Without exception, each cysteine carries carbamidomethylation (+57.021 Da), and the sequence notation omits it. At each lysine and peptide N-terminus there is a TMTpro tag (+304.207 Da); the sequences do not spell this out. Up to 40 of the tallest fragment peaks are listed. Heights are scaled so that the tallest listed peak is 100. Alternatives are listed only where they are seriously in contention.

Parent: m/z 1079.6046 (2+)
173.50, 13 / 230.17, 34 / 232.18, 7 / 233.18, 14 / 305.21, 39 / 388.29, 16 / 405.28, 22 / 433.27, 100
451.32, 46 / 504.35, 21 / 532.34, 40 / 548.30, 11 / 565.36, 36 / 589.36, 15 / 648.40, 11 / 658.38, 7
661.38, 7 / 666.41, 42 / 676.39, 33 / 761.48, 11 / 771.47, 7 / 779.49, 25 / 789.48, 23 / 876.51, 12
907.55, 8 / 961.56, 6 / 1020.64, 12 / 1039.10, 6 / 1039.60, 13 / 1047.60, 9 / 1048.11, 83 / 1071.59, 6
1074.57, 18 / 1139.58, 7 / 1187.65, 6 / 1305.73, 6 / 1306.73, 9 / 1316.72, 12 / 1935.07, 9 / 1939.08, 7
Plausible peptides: {"QVGSISM(+15.99)DLQLTNK": 0.99}
Elemental formula: C80[13C]14H162N20[15N]4O30S
Cleavages seen: 12 of 13
Protein: AP-1 complex subunit beta-1 (Ap1b1, P52303)
Protein positions: 744-757
Observed mass: 2157.195 Da
Fragment matches: 433.27 b1, 451.32 y1, 666.41 y3, 532.34 b2, 305.21 cleaved tag, 565.36 y2, 676.39 b4, 779.49 y4, 789.48 b5, 405.28 a1, 504.35 a2, 1074.57 b8-64, 589.36 b3, 876.51 b6, 1020.64 y6, 648.40 y3-18, 761.48 y4-18, 1306.73 y9-64 isotope, 1047.60 precursor-64(2+), 907.55 y5, 771.47 b5-18, 658.38 b4-18, 1187.65 b9-64, 1305.73 y9-64

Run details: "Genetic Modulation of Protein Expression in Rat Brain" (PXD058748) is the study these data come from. Sample source (organism): Rattus norvegicus. Digestion of the proteins employed trypsin. Spectra were recorded on Orbitrap Fusion using HCD fragmentation.